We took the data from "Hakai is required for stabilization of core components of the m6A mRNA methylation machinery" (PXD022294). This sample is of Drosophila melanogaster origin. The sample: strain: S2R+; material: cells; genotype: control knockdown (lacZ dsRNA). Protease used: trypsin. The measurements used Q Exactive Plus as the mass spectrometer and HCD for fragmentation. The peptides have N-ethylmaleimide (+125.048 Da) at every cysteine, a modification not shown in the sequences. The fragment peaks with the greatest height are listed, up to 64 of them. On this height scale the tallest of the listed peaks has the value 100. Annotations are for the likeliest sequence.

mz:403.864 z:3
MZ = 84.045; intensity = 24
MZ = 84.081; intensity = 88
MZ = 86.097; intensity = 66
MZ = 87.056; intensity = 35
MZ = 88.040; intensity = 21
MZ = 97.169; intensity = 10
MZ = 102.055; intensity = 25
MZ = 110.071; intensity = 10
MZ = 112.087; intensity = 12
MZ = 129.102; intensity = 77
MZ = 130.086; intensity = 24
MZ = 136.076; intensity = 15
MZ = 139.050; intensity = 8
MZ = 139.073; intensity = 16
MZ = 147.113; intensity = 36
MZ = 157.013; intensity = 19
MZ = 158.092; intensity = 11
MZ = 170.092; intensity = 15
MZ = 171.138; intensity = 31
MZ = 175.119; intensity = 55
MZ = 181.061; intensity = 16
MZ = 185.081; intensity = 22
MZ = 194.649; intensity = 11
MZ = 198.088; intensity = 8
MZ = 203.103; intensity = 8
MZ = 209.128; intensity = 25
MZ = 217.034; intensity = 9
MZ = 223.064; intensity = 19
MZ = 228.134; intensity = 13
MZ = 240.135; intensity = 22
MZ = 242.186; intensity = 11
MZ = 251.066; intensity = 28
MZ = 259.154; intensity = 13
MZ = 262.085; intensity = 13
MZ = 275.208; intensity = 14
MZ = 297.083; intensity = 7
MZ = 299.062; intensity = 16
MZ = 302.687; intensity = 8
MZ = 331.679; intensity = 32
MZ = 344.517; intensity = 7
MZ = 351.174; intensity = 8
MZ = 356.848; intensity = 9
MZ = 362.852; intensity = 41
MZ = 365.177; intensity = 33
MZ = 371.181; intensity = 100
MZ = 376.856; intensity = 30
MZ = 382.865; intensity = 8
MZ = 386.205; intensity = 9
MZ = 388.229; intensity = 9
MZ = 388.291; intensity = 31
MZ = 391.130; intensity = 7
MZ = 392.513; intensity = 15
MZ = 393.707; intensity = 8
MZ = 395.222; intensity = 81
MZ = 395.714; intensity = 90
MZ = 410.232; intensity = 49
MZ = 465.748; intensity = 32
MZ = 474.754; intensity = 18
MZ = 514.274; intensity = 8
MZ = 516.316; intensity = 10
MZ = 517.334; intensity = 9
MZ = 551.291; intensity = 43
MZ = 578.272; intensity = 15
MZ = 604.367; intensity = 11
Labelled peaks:
* 84.045 = Imm-E-H2O
* 84.081 = Imm-K-NH3
* 86.097 = Imm-L/I
* 87.056 = a1
* 102.055 = Imm-E
* 129.102 = y1-H2O
* 130.086 = y1-NH3
* 147.113 = y1
* 194.649 = y3++
* 198.088 = b2-CH4SO
* 262.085 = b2
* 275.208 = y2
* 302.687 = y5++
* 388.291 = y3
* 391.130 = b3
* 410.232 = y7++
* 465.748 = y8-H2O++
* 474.754 = y8++
* 517.334 = y4
* 604.367 = y5
Possible identities:
- NM(+15.99)ETNSELKK, confident, 99%
Calculated monoisotopic mass: 1208.5707 Da | Bond coverage: 7 of 9 | Protein match: Regulator of nonsense transcripts 1 homolog (Upf1, Q9VYS3) | Location: 548-557 | Organism: Drosophila melanogaster | Precursor neutral mass: 1208.570 Da | Order not shown by the fragments: N1-M2, T4-N5